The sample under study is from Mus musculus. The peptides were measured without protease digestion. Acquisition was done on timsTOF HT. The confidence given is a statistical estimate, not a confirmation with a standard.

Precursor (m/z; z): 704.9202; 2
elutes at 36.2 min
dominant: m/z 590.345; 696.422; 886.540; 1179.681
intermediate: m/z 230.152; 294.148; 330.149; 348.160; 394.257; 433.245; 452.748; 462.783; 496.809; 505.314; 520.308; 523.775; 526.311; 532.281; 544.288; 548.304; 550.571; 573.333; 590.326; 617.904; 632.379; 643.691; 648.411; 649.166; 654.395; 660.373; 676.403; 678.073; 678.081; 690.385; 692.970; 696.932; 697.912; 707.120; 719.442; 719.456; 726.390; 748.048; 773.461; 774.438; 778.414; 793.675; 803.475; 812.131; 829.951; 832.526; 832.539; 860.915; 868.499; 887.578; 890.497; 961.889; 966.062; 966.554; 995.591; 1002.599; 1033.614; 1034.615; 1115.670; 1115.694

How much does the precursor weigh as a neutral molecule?
The calculation (m/z − 1.00728) × 2 returns 1407.826 Da.

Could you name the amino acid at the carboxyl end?
The residue is glutamine (Q).

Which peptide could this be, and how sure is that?
- TKPSYLAKLIFQ	near certain, 99%

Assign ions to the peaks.
230.152: b2, 294.148: y2, 520.308: y4, 532.281: internal PSYLA, 590.345: y10 2+, 648.411: y5, 654.395: y11 2+, 660.373: internal PSYLAK, 690.385: b6, 719.442: y6, 832.526: y7, 995.591: y8, 1002.599: b9, 1115.694: b10, 1179.681: y10

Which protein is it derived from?
Ras GTPase-activating-like protein IQGAP2 (Iqgap2, Q3UQ44), residues 894 to 905.